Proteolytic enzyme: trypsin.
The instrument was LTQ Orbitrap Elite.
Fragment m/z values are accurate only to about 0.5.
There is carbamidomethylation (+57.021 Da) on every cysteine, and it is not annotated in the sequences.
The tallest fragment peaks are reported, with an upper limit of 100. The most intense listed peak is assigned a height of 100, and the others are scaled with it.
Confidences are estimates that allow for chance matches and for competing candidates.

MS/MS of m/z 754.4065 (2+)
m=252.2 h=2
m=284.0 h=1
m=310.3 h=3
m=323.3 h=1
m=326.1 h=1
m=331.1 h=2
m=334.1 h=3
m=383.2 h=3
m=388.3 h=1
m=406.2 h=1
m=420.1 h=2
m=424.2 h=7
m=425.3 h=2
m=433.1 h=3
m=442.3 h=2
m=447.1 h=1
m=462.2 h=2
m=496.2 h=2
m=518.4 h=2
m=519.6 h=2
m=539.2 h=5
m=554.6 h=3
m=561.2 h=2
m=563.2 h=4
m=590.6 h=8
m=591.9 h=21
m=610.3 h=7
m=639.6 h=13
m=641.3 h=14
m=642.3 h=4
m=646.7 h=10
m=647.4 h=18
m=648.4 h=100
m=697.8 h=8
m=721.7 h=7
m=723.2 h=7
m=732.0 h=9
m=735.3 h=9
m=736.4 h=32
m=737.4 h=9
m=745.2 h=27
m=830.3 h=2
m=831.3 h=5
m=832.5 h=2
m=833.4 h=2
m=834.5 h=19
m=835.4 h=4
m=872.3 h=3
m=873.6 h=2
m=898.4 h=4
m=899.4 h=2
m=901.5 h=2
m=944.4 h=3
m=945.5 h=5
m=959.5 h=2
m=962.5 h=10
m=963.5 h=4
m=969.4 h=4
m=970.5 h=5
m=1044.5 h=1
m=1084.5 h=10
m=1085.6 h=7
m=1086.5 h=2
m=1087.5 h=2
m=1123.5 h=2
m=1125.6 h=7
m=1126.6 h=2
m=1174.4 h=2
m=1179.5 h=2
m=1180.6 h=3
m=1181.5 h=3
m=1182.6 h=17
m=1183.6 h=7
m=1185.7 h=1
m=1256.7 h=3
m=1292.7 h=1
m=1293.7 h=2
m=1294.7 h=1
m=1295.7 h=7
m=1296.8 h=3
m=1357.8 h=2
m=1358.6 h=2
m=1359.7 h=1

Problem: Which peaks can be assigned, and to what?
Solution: [(252.2, "y(2)"), (323.3, "y(3)"), (424.2, "y(4)"), (539.2, "y(5)"), (610.3, "y(6)"), (834.5, "y(8)"), (962.5, "y(9)"), (1125.6, "y(10)"), (1182.6, "y(11)"), (591.9, "y(11)^2"), (1295.7, "y(12)"), (648.4, "y(12)^2"), (697.8, "y(13)^2"), (383.2, "b(4)"), (898.4, "b(8)"), (969.4, "b(9)"), (1084.5, "b(10)"), (1256.7, "b(12)"), (1357.8, "b(13)"), (944.4, "y(9)-18"), (945.5, "y(9)-17"), (639.6, "y(12)-18^2"), (518.4, "a(5)"), (745.2, "parent-18^2"), (425.3, "y(4)+i"), (835.4, "y(8)+i"), (899.4, "b(8)+i"), (963.5, "y(9)+i"), (1085.6, "b(10)+i"), (1126.6, "y(10)+i"), (1183.6, "y(11)+i"), (1296.8, "y(12)+i"), (1358.6, "b(13)+i")]

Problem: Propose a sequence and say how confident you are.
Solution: IVIGYQSHADTATK(+4)
Confidence in the match: 99%

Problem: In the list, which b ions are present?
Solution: b4, b8, b9, b10, b12 and b13.